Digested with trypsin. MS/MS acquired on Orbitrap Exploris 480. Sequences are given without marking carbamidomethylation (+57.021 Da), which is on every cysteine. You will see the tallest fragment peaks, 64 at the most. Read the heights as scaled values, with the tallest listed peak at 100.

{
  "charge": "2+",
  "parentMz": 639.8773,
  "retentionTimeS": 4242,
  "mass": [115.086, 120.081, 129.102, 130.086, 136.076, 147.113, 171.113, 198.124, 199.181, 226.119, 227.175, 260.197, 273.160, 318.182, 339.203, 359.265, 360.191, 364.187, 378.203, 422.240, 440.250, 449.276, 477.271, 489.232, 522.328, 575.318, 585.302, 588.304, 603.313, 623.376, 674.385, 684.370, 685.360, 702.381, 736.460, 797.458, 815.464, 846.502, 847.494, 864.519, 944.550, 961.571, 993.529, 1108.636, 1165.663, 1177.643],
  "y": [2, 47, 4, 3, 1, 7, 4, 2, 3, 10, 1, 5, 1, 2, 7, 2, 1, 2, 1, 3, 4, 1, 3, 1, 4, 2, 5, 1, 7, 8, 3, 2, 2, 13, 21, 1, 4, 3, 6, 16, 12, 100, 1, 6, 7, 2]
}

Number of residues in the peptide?
It has 11 residues.

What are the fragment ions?
120.081 -> immonium F, 129.102 -> y1-H2O, 130.086 -> y1-NH3, 136.076 -> immonium Y, 147.113 -> y1, 171.113 -> b2, 198.124 -> int. PQ-CO, 226.119 -> int. PQ, 260.197 -> y2, 318.182 -> b3, 339.203 -> int. PQL, 359.265 -> y3, 360.191 -> int. LTY-H2O, 364.187 -> int. TYV, 378.203 -> int. LTY, 440.250 -> int. PQLT, 477.271 -> int. LTYV, 522.328 -> y4, 603.313 -> int. PQLTY, 623.376 -> y5, 702.381 -> int. PQLTYV, 736.460 -> y6, 846.502 -> y7-H2O, 847.494 -> y7-NH3, 864.519 -> y7, 944.550 -> y8-NH3, 961.571 -> y8, 1108.636 -> y9, 1165.663 -> y10

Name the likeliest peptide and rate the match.
LGFPQLTYVIK 99%

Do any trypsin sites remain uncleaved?
None.

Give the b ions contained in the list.
b2 and b3.

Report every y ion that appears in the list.
y1, y2, y3, y4, y5, y6, y7, y8, y9 and y10.

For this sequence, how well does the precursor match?
Calculated m/z 639.8765 implies an error of +1.3 ppm.